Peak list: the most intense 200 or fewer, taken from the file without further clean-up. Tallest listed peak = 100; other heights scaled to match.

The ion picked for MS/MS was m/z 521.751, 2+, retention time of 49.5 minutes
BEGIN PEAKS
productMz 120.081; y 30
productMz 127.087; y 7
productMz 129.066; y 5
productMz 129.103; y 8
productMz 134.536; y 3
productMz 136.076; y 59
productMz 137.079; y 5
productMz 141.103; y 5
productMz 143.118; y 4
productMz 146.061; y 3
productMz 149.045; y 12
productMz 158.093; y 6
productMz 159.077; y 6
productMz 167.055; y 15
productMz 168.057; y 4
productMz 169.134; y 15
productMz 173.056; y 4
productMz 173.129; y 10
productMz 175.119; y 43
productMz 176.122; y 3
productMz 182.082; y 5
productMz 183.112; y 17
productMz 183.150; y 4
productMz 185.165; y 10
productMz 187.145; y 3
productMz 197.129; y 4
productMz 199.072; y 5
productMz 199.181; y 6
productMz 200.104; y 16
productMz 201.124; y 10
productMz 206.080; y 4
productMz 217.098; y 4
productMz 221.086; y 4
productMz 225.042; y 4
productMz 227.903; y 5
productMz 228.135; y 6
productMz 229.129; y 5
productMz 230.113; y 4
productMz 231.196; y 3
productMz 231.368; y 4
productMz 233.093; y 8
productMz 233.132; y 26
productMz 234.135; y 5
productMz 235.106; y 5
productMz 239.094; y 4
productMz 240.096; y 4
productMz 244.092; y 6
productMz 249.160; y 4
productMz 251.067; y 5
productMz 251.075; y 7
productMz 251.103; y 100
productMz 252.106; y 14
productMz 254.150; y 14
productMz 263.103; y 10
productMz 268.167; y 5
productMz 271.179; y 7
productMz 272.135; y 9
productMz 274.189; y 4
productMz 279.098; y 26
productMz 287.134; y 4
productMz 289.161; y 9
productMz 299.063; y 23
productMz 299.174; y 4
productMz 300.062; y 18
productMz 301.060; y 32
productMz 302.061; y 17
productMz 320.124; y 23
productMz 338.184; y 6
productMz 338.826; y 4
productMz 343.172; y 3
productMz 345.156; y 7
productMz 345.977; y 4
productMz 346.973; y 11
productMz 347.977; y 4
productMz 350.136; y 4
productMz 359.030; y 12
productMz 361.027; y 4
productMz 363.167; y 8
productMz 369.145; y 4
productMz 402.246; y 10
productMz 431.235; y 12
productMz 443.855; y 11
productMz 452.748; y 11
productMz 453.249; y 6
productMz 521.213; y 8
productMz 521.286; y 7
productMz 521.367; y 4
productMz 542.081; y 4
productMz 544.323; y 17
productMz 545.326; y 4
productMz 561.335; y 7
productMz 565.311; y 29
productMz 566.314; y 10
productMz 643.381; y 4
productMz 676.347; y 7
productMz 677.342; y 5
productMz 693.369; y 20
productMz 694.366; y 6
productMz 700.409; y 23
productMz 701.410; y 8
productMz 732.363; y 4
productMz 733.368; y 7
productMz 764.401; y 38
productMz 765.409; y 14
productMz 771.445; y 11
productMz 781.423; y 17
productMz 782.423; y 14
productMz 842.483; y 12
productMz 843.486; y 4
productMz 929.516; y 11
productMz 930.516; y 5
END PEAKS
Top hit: DYAQYLNR, 0.99
Formula: C46H67N13O15; Bond coverage: 6 of 7; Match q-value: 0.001; From protein: EF-hand domain-containing protein (PTSG_10533, F2URM2); Order not shown by the fragments: D1-Y2
Explained peaks:
251.103 a2+
136.076 Imm-Y
175.119 y1+
764.401 y6+
565.311 y4+
279.098 b2+
693.369 y5+
252.106 a2+ 13C
765.409 y6+ 13C
402.246 y3+
566.314 y4+ 13C
272.135 y2-NH3+
289.161 y2+
363.167 int. YAQ
676.347 y5-NH3+
158.093 y1-NH3+
694.366 y5+ 13C
137.079 Imm-Y 13C
350.136 b3+
176.122 y1+ 13C

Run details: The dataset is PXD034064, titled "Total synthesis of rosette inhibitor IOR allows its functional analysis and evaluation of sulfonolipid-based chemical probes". The proteins were cleaved with trypsin.